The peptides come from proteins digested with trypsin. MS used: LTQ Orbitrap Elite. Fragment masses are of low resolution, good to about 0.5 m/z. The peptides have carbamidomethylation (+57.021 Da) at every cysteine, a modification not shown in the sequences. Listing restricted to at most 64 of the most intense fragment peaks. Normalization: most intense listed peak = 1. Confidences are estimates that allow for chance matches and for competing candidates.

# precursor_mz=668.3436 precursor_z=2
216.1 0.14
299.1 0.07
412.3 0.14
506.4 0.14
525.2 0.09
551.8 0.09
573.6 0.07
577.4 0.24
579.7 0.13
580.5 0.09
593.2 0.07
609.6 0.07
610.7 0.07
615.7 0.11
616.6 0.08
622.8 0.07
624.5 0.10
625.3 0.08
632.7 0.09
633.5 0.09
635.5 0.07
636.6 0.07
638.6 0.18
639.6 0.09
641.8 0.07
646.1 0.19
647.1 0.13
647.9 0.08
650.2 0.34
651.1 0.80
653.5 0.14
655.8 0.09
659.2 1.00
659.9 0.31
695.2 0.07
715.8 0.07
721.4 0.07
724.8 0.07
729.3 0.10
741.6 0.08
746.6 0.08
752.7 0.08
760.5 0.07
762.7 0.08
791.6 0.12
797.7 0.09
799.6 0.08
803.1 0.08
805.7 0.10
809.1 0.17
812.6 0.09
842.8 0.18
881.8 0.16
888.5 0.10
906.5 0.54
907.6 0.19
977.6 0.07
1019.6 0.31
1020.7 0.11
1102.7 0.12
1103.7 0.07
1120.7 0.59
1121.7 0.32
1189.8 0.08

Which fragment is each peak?
y(4) 506.4, y(5) +A 577.4, y(7) +TI 791.6, y(8) +D 906.5, y(9) +I 1019.6, y(10) +T 1120.7, b(2) +SQ 216.1, b(11) 1189.8, y(8)-H2O 888.5, y(10)-H2O 1102.7, b(3)-H2O 299.1, b(4)-H2O 412.3, b(8)-H2O 812.6, precursor-H2O++ 659.2, y(8) M+1 907.6, y(9) M+1 1020.7, y(10) M+1 1121.7

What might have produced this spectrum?
SQTIDTIADMIK
Probability: 99%

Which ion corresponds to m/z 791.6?
The peak at m/z 791.6 is y(7): the last 7 residues (TIADMIK), charge 1+.

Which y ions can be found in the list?
y4, y5, y7, y8, y9 and y10.

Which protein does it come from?
Collagen alpha-1(VI) chain (LOC100623720, A0A8D1S3E5), residues 229 to 240.